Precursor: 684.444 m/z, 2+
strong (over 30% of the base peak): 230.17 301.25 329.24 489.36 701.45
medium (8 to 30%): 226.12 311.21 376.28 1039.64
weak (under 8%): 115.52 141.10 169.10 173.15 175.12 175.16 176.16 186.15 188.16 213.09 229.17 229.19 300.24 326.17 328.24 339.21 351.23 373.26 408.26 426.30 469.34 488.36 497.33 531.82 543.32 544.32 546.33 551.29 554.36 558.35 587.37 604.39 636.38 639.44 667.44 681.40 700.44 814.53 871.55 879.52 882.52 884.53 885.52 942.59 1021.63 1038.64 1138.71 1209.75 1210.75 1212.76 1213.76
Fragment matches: 141.10: internal-PA-CO, 169.10: internal-PA, 213.09: internal-PD, 226.12: internal-PAG, 230.17: cleaved tag, 301.25: a(1), 326.17: internal-LPD, 329.24: b(1), 339.21: internal-PAGL, 351.23: y(4)++, 376.28: y(1), 426.30: b(2), 469.34: a(3), 489.36: y(2), 497.33: b(3), 551.29: internal-PAGLPD, 554.36: b(4), 587.37: y(3)-NH3, 604.39: y(3), 639.44: a(5), 667.44: b(5), 701.45: y(4), 814.53: y(5), 871.55: y(6), 879.52: b(7), 942.59: y(7), 1021.63: y(8)-H2O, 1039.64: y(8)
Best hit: (tmt)-VPAGLPDLK(tmt)
Confidence: 99%
PTMs: a TMT 6/10/11-plex tag on the N-terminus and a TMT 6/10/11-plex tag on K9; Monoisotopic mass: 1366.8590 Da; Explained intensity: 84%; Neutral mass: 1366.873 Da

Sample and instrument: The sample: organism: Mus musculus; material: skin; treatment: vehicle (propylene glycol, ethanol, water); time: 1 week; fraction: 4. Enzyme used for proteolysis: trypsin. Fragmentation by HCD; spectra measured on Q Exactive.